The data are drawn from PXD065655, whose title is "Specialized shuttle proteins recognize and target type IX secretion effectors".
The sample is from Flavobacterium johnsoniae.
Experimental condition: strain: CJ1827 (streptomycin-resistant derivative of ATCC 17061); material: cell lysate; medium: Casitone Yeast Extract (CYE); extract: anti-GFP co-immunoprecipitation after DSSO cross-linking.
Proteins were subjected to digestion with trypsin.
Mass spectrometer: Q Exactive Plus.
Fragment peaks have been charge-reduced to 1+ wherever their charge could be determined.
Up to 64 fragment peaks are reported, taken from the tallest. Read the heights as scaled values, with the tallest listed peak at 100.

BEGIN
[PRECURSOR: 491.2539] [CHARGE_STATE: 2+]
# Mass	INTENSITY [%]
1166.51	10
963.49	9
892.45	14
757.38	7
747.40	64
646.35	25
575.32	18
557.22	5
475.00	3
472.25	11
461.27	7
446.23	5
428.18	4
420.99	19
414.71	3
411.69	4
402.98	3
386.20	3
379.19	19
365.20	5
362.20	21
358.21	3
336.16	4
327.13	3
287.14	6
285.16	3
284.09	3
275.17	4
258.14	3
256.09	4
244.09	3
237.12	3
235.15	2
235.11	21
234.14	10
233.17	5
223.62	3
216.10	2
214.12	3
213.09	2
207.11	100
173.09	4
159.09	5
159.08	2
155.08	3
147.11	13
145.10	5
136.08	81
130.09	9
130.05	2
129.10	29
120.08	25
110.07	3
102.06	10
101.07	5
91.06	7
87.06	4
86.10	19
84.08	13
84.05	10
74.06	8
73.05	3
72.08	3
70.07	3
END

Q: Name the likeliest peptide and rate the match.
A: AYTANVSQK
Match probability: 99%

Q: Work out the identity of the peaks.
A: immonium V 72.08; immonium T 74.06; immonium Q-NH3 84.05; immonium K-NH3 84.08; immonium N 87.06; immonium Q 101.07; y1-H2O 129.10; y1-NH3 130.09; immonium Y 136.08; internal TA-CO 145.10; y1 147.11; internal TA-H2O 155.08; internal TA 173.09; a2 207.11; internal NV 214.12; internal SQ 216.10; b2 235.11; y2-NH3 258.14; y2 275.17; internal ANV 285.16; internal TAN 287.14; b3 336.16; y3 362.20; y7-H2O++ 365.20; internal TANV 386.20; y4 461.27; y5 575.32; y6 646.35; y7 747.40; y8-H2O 892.45